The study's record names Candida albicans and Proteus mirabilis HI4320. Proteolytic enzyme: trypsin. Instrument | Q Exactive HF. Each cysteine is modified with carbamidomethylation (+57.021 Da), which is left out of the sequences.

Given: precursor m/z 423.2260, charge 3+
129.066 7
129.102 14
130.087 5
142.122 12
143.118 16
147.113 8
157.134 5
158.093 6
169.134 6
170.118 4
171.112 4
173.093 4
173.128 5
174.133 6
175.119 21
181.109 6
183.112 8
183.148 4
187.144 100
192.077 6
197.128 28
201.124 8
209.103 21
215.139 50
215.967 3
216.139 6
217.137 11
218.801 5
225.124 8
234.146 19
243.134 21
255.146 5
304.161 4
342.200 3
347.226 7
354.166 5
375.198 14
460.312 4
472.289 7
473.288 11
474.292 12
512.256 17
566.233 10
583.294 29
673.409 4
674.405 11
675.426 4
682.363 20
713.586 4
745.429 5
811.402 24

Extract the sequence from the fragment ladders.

Neutral mass 1266.656 Da (precursor m/z 423.2260, 3+).

In the y series, reading runs from the C-terminus and begins at water plus a proton (19.018):
y1 175.119: +156.101 = R
y2 304.161: +129.042 = E
y3 375.198: +71.037 = A
y4 512.256: +137.058 = H
y5 583.294: +71.038 = A
y6 682.363: +99.069 = V
y7 811.402: +129.039 = E
Remaining mass between the last y ion and MH+: 456.26 = a gap that this step does not resolve

The steps fix [gap 456.26]EVAHAER, where a mass stands for residues that they leave open.

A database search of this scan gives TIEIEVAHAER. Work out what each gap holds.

456.26: TIEI, 456.258 by calculation
The peptide's calculated mass is 1266.657 Da.

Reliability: firm
Peaks accounted for: 187.144 -> a2, 215.139 -> b2, 583.294 -> y5, 197.128 -> b2-H2O, 811.402 -> y7, 209.103 -> int(AH), 175.119 -> y1, 243.134 -> int(IE), 682.363 -> y6, 512.256 -> y4, 143.118 -> int(VA-CO), 375.198 -> y3, 225.124 -> int(IE-H2O), 181.109 -> int(AH-CO), 158.093 -> y1-NH3, 171.112 -> int(VA), 304.161 -> y2, 342.200 -> int(IEV)